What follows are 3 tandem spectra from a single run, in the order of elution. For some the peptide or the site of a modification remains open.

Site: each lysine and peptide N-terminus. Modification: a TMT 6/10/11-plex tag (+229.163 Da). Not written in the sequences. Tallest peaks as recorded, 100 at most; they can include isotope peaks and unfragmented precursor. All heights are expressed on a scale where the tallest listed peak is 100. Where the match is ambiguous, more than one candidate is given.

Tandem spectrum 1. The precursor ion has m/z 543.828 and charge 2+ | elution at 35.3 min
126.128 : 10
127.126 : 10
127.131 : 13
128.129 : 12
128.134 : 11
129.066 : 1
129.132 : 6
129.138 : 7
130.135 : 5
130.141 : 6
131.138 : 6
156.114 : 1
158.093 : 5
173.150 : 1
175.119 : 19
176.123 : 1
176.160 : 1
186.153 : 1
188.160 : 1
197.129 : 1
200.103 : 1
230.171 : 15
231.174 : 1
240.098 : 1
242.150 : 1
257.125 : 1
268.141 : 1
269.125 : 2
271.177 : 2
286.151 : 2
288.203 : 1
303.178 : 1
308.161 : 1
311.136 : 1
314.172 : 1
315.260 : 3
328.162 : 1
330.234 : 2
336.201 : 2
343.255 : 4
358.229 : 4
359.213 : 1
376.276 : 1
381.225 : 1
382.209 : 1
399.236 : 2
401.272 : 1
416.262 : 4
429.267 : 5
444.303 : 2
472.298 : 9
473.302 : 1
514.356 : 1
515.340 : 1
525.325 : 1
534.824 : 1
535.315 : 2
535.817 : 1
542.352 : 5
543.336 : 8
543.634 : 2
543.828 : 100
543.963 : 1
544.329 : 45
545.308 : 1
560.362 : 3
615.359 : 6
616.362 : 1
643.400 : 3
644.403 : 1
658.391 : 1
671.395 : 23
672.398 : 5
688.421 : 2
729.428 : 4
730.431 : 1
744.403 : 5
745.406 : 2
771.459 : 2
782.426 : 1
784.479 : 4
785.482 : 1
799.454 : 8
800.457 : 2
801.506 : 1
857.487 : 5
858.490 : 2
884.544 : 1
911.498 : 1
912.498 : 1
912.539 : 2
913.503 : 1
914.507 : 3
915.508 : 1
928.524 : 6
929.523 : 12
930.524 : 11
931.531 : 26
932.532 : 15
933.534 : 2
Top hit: LEAQQLR
Match probability: 0.50
Labelled peaks:
175.12 y1
288.20 y2
416.26 y3
615.36 y5
744.40 y6
343.26 b1
472.30 b2
671.40 b4
799.45 b5
912.54 b6
158.09 y1-17
271.18 y2-17
399.24 y3-17
525.33 b3-18
782.43 b5-17
315.26 a1
444.30 a2
515.34 a3
643.40 a4
771.46 a5
884.54 a6
534.82 p-18^2
535.32 p-17^2
543.83 p^2
200.10 int(AQ)
242.15 int(QL)
257.13 int(QQ)
328.16 int(AQQ)
230.17 intact tag
126.13 reporter
127.13 reporter
127.13 reporter
128.13 reporter
128.13 reporter
129.13 reporter
129.14 reporter
130.14 reporter
130.14 reporter
131.14 reporter
176.12 y1 isotope
231.17 intact tag isotope
473.30 b2 isotope
535.82 p-17^2 isotope
544.33 p^2 isotope
616.36 y5 isotope
644.40 a4 isotope
672.40 b4 isotope
745.41 y6 isotope
800.46 b5 isotope

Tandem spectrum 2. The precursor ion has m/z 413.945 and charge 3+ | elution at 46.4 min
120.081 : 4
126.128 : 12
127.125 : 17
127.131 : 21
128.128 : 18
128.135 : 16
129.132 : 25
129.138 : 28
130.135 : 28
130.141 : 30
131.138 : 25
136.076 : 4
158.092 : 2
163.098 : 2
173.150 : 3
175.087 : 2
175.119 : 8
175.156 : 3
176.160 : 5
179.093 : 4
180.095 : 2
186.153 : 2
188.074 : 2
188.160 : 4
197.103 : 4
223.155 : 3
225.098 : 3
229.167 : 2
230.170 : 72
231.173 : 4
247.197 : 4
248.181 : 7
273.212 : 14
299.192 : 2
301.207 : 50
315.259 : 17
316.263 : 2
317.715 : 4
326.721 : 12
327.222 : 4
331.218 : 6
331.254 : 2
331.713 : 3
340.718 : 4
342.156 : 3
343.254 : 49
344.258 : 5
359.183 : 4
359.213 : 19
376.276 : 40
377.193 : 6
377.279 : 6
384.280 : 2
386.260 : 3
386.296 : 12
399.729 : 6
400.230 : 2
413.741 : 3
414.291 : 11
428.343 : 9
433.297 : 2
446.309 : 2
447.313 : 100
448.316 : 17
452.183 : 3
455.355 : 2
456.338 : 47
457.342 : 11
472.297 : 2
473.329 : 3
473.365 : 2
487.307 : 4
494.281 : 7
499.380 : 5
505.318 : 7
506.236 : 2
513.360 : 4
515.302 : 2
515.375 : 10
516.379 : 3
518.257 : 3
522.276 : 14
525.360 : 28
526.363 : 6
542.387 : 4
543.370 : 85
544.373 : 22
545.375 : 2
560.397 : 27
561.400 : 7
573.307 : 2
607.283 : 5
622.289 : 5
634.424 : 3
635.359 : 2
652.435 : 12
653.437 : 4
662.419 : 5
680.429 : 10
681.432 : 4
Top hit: LLSHLAK
Match probability: 0.40
Lower-ranked matches: LLHSLAK - 0.20
These differ by one swap of neighbours.
Labelled peaks (top candidate):
376.28 y1
447.31 y2
560.40 y3
343.25 b1
456.34 b2
543.37 b3
680.43 b4
340.72 b4^2
542.39 y3-18
525.36 b3-18
662.42 b4-18
331.71 b4-18^2
315.26 a1
428.34 a2
515.38 a3
652.44 a4
197.10 int(SH-28)
225.10 int(SH)
230.17 intact tag
126.13 reporter
127.13 reporter
127.13 reporter
128.13 reporter
128.14 reporter
129.13 reporter
129.14 reporter
130.14 reporter
130.14 reporter
131.14 reporter
231.17 intact tag isotope
316.26 a1 isotope
344.26 b1 isotope
377.28 y1 isotope
448.32 y2 isotope
457.34 b2 isotope
516.38 a3 isotope
526.36 b3-18 isotope
544.37 b3 isotope
545.38 b3 2nd isotope
561.40 y3 isotope
653.44 a4 isotope
681.43 b4 isotope

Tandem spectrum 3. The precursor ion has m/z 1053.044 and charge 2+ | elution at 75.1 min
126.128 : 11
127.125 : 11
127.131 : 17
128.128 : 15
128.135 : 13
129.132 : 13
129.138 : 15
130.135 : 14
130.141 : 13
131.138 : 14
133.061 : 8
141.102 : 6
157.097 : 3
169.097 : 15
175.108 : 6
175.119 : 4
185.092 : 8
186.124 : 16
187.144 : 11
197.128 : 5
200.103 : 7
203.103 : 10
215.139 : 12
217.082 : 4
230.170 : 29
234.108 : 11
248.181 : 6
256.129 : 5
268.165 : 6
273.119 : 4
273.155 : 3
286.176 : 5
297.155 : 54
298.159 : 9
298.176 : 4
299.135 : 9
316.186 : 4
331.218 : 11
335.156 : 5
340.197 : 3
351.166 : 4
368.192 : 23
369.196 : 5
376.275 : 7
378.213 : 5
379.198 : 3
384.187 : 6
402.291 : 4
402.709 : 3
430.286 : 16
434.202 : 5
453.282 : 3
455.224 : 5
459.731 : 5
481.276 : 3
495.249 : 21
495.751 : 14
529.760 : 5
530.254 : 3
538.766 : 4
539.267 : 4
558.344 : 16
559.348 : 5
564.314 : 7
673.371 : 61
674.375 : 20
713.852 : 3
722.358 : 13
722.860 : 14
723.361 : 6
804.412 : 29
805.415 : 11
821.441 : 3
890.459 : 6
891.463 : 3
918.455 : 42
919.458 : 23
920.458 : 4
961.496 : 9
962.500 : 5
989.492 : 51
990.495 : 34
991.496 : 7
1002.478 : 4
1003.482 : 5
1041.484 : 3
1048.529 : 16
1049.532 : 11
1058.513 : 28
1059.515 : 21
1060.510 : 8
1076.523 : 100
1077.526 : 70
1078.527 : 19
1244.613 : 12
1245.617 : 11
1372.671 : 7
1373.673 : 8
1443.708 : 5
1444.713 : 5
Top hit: TVQDMNASPAQAITITTN
Match probability: 0.99
Modified residues: only the fixed ones; Chemical formula: C85[13C]4H150N23[15N]O32S; Theoretical neutral mass: 2104.0673 Da; Intensity explained: 85%; Organism: Drosophila melanogaster; Order not shown by the fragments: P9-A10, I13-I15
Labelled peaks:
133.06 y1
234.11 y2
335.16 y3
331.22 b1
430.29 b2
558.34 b3
673.37 b4
804.41 b5
918.46 b6
989.49 b7
1076.52 b8
1244.61 b10
1372.67 b11
1443.71 b12
217.08 y2-17
1058.51 b8-18
402.29 a2
890.46 a6
961.50 a7
1048.53 a8
141.10 int(PA-28)
157.10 int(SP-28)
169.10 int(PA)
175.11 int(TT-28)
185.09 int(SP)
187.14 int(IT-28)
197.13 int(IT-18)
200.10 int(AQ)
203.10 int(TT)
215.14 int(IT)
256.13 int(ASP)
268.17 int(AIT-18)
273.12 int(NAS)
286.18 int(AIT)
297.16 int(PAQ)
298.18 int(TIT-18)
316.19 int(TIT)
368.19 int(PAQA)
384.19 int(SPAQ)
481.28 int(PAQAI)
230.17 intact tag
126.13 reporter
127.13 reporter
127.13 reporter
128.13 reporter
128.14 reporter
129.13 reporter
129.14 reporter
130.14 reporter
130.14 reporter
131.14 reporter
298.16 int(PAQ) isotope
369.20 int(PAQA) isotope
559.35 b3 isotope
674.38 b4 isotope
805.42 b5 isotope
891.46 a6 isotope
919.46 b6 isotope
920.46 b6 2nd isotope
962.50 a7 isotope
990.50 b7 isotope
991.50 b7 2nd isotope
1049.53 a8 isotope
1059.52 b8-18 isotope
1060.51 b8-18 2nd isotope
1077.53 b8 isotope
1078.53 b8 2nd isotope
1245.62 b10 isotope
1373.67 b11 isotope
1444.71 b12 isotope

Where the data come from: Sampled organism(s): Drosophila melanogaster. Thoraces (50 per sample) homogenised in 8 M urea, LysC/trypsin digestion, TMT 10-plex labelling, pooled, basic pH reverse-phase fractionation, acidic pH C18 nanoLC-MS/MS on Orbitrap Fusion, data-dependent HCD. Sample conditions: run type: fraction series; strain: w1118; material: thorax (skeletal muscle), male; mixed conditions: age 1 week and 8 weeks; fraction: 14. Digestion protease: trypsin. Instrument: Orbitrap Fusion, HCD.